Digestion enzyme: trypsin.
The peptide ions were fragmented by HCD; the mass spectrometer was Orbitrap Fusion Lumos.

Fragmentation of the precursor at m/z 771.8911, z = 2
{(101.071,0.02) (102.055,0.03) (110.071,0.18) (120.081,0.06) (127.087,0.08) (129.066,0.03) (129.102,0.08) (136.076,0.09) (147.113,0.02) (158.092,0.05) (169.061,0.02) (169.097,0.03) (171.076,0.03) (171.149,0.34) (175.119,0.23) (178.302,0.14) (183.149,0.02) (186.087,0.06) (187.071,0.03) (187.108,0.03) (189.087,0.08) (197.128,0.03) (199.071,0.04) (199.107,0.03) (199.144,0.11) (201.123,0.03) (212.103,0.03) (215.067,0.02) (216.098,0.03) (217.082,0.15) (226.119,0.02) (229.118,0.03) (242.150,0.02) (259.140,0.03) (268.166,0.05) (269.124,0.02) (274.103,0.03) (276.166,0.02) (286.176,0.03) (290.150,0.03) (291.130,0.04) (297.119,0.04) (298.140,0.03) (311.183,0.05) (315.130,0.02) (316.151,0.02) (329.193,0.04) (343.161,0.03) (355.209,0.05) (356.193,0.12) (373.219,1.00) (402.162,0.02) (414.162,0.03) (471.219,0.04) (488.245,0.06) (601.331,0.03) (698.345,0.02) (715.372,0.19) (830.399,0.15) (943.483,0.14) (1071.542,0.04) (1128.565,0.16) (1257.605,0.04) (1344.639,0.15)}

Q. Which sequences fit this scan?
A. VVSEGQLDNIDPTR
Certainty: very strong
Close rivals: n/a

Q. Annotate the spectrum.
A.
175.119 → y1
276.166 → y2
373.219 → y3
488.245 → y4
601.331 → y5
715.372 → y6
830.399 → y7
943.483 → y8
1071.542 → y9
1128.565 → y10
1257.605 → y11
1344.639 → y12
199.144 → b2
286.176 → b3
158.092 → y1-NH3
259.140 → y2-NH3
355.209 → y3-H2O
356.193 → y3-NH3
471.219 → y4-NH3
698.345 → y6-NH3
268.166 → b3-H2O
171.149 → a2
169.061 → int. EG-H2O
169.097 → int. VS-H2O
186.087 → int. GQ
187.071 → int. EG
187.108 → int. VS
189.087 → int. SE-CO
199.071 → int. SE-H2O
199.107 → int. PT
201.123 → int. LD-CO
217.082 → int. SE
229.118 → int. LD
242.150 → int. QL
274.103 → int. SEG
297.119 → int. EGQ-H2O
298.140 → int. VSE-H2O
315.130 → int. EGQ
316.151 → int. VSE
343.161 → int. LDN
402.162 → int. SEGQ
101.071 → Imm-Q
102.055 → Imm-E

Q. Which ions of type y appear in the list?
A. y1, y2, y3, y4, y5, y6, y7, y8, y9, y10, y11 and y12.

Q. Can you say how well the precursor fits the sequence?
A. The calculated m/z is 771.8916, so the error is -0.6 ppm.